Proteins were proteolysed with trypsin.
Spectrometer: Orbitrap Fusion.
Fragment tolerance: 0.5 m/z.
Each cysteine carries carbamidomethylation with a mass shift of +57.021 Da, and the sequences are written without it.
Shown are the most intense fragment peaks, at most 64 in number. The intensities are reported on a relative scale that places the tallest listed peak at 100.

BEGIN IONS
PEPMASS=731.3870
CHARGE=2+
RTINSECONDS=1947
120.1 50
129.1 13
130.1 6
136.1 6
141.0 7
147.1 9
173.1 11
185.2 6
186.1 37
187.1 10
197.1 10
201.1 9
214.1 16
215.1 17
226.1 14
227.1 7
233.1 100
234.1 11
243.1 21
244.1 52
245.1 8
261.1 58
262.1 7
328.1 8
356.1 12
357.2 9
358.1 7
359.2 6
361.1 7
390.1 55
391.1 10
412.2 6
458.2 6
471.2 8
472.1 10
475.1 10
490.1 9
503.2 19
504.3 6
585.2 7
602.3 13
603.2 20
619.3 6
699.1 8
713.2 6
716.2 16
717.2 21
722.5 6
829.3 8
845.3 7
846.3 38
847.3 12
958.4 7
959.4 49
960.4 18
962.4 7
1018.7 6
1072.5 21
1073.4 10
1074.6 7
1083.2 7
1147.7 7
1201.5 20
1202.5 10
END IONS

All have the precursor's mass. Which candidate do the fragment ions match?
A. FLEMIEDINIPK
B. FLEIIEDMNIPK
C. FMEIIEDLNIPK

FLEIIEDMNIPK (B). Ion types: b and y; matched: 9 for A, 14 for B and 5 for C.

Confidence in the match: near certain, 99%
Matched peaks:
* 233.1 = a2
* 261.1 = b2
* 390.1 = b3
* 244.1 = y2
* 959.4 = y8
* 846.3 = y7
* 717.2 = y6
* 243.1 = b2-H2O
* 1072.5 = y9
* 1201.5 = y10
* 503.2 = b4
* 960.4 = y8 13C
* 226.1 = y2-H2O
* 129.1 = y1-H2O
* 602.3 = y5
* 847.3 = y7 13C
* 1073.4 = y9 13C
* 1202.5 = y10 13C
* 391.1 = b3 13C
* 475.1 = a4
* 147.1 = y1
* 357.2 = y3
* 829.3 = y7-NH3
* 471.2 = y4
* 585.2 = y5-NH3
* 504.3 = b4 13C
* 722.5 = precursor-H2O²⁺